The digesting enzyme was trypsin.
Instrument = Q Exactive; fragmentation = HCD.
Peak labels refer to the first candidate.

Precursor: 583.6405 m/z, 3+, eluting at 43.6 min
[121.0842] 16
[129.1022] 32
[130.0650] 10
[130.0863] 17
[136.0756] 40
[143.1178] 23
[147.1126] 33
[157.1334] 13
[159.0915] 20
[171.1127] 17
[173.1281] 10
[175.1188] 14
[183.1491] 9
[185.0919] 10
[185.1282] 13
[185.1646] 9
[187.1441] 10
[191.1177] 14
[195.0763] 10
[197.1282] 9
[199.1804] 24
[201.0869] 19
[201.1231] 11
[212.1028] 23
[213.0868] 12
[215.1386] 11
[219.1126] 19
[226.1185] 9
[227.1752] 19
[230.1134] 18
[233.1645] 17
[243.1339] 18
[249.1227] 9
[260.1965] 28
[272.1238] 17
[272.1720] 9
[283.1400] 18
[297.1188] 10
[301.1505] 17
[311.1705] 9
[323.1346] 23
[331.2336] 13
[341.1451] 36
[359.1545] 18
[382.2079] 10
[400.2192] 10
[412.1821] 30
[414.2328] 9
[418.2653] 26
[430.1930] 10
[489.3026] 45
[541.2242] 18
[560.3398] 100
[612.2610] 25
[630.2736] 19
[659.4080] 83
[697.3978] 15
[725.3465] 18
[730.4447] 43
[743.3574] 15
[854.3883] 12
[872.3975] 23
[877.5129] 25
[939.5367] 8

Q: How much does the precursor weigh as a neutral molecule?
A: 1747.900 Da, which is the difference m/z − 1.00728 multiplied by 3.

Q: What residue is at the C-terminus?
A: Lysine, symbol K.

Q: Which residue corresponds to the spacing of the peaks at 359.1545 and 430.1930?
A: A residue mass of 71.0371, that of alanine (A), matches the observed gap of 71.0385.

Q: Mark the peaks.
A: 147.1126 -> y1 +K, 260.1965 -> y2 +L, 331.2336 -> y3 +A, 418.2653 -> y4 +S, 489.3026 -> y5 +A, 560.3398 -> y6 +A, 659.4080 -> y7 +V, 730.4447 -> y8 +A, 877.5129 -> y9 +F, 359.1545 -> b3 +ETQ, 430.1930 -> b4 +A, 630.2736 -> b6 +EA, 743.3574 -> b7 +L, 872.3975 -> b8 +E, 129.1022 -> y1-H2O, 130.0863 -> y1-NH3, 201.1231 -> y4-NH3 2+, 213.0868 -> b2-H2O, 341.1451 -> b3-H2O, 412.1821 -> b4-H2O, 541.2242 -> b5-H2O, 612.2610 -> b6-H2O, 725.3465 -> b7-H2O, 854.3883 -> b8-H2O, 143.1178 -> internal AV-CO, 157.1334 -> internal AL-CO, 171.1127 -> internal AV, 185.1282 -> internal AL, 191.1177 -> internal FA-CO, 201.0869 -> internal AE, 212.1028 -> internal TQ-H2O, 215.1386 -> internal LE-CO, 219.1126 -> internal FA, 230.1134 -> internal TQ, 243.1339 -> internal LE, 272.1238 -> internal AEA, 283.1400 -> internal TQA-H2O, 301.1505 -> internal TQA

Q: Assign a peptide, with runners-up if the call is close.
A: ETQAEALEFAVAASALK
Reliability: 99%

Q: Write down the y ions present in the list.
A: y1, y2, y3, y4, y5, y6, y7, y8 and y9.

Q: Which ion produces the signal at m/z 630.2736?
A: m/z 630.2736: b6, the first 6 residues (ETQAEA), charge 1+.